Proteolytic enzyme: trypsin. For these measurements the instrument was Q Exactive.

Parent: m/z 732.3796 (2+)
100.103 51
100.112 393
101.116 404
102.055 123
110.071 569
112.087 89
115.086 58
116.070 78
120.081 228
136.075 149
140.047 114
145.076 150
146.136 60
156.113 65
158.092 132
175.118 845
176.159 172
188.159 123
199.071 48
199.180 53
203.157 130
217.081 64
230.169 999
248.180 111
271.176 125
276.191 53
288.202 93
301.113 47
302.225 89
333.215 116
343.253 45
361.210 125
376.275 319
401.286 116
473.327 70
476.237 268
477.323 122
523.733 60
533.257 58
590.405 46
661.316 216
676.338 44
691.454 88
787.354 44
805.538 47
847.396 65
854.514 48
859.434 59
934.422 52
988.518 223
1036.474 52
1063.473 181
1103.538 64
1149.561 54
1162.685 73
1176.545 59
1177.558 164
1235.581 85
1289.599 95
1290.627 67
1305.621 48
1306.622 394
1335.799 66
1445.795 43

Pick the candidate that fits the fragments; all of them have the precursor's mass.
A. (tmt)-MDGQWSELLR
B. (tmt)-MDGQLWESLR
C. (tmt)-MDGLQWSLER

The answer is A. Ion types: b and y; matched: 13 for A, 9 for B and 6 for C.

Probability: 0.99
Assignments: 102.055 is immonium E, 112.087 is immonium R-NH3, 158.092 is y1-NH3, 175.118 is y1, 230.169 is whole tag, 271.176 is y2-NH3, 288.202 is y2, 301.113 is internal DGQ, 333.215 is a1, 361.210 is b1, 401.286 is y3, 476.237 is b2, 533.257 is b3, 661.316 is b4, 847.396 is b5, 934.422 is b6, 988.518 is y8, 1063.473 is b7, 1103.538 is y9, 1176.545 is b8